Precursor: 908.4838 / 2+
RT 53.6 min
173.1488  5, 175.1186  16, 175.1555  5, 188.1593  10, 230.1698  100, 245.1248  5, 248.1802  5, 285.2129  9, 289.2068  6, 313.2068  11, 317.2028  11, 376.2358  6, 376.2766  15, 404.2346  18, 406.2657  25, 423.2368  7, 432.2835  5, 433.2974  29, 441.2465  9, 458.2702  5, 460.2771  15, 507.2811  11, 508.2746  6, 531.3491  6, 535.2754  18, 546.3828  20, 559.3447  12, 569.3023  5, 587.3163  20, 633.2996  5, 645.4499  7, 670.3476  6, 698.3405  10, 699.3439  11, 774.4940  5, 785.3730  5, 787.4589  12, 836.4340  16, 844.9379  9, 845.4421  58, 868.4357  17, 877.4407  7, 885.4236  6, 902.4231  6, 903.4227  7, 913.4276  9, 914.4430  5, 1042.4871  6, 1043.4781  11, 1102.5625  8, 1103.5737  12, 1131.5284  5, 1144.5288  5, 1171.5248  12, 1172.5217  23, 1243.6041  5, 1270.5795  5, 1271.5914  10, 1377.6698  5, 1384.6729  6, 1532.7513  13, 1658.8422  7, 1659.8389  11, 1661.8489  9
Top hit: [TMT6plex]-SSMYSQEEVLGK[TMT6plex] (99%)
Mods: a TMT 6/10/11-plex tag on the N-terminus and a TMT 6/10/11-plex tag on K12; Chemical formula: C73[13C]8H132N16[15N]2O26S; Explained intensity: 38%; Cleavages seen: 11 of 11; Organism: Mus musculus; Measured neutral mass: 1814.953 Da; Residues the ladder does not order: none
Fragment ions: 230.1698 = intact tag | 433.2974 = y2 | 546.3828 = y3 | 404.2346 = b2 | 535.2754 = b3 | 376.2766 = y1 | 1171.5248 = b8 | 317.2028 = b1 | 507.2811 = a3 | 698.3405 = b4 | 913.4276 = b6 | 645.4499 = y4 | 376.2358 = a2 | 670.3476 = a4 | 289.2068 = a1 | 785.3730 = b5 | 1270.5795 = b9 | 774.4940 = y5

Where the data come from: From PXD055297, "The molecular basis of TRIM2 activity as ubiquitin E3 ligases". Species listed for the study: Homo sapiens and Mus musculus. The sample: method: TMT isobaric labelling, high pH reversed-phase fractionation, nanoLC-MS/MS DDA; fraction: fraction 11. Protein digestion was performed with trypsin. Fragmentation mode: HCD.